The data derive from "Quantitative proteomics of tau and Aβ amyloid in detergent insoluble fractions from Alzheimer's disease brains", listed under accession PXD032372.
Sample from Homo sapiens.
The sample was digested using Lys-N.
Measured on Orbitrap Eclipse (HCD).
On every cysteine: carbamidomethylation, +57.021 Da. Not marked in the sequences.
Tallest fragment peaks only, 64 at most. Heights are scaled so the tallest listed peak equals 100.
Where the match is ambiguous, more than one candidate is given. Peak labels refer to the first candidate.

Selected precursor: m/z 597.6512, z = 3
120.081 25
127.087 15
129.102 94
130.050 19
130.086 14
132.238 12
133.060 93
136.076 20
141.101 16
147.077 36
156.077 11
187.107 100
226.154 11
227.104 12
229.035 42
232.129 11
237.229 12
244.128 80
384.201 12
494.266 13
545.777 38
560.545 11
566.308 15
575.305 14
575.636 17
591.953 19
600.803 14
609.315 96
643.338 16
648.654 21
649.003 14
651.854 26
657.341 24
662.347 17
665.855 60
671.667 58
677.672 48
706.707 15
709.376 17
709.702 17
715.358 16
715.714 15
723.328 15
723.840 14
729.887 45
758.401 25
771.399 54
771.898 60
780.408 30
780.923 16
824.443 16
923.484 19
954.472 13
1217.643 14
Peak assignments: y_1+ 133.060 | y_2+ 232.129 | b_8++ 494.266 | b_10+ 1217.643 | b_10++ 609.315 | b_11++ 665.855 | b_12++ 729.887 | b_13++ 780.408 | b_3-H2O++ 141.101 | b_10-NH3++ 600.803 | b_11-NH3++ 657.341 | b_13-H2O++ 771.399 | b_13-NH3++ 771.898 | immonium F 120.081
Matches:
- KGLQERFQTEIQTVN - fairly confident
Calculated monoisotopic mass: 1789.9323 Da; Mass error: -0.3 ppm; Matched intensity: 36%; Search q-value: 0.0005; Protein: Aspartate--tRNA ligase, cytoplasmic (DARS1, P14868); Residues: 315-329; Neutral mass: 1789.932 Da; Order not shown by the fragments: K1-Q8, T9-E10